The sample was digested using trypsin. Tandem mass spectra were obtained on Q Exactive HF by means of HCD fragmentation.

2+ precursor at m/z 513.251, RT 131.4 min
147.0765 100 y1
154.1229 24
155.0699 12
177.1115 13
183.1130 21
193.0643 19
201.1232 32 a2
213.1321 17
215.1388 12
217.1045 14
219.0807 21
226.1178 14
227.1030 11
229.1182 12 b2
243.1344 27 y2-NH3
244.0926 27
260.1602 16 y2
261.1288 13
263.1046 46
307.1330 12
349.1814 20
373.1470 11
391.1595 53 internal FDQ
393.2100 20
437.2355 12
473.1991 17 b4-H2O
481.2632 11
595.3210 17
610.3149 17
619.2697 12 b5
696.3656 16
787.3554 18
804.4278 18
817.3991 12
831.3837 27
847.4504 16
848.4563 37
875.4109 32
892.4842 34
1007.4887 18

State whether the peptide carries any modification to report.
No modifications to list.

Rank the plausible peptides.
EVFDQFIQ (95%)

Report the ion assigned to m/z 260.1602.
The ion at m/z 260.1602 is y2, corresponding to the last 2 residues (IQ), charge 1+.

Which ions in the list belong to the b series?
b2 and b5.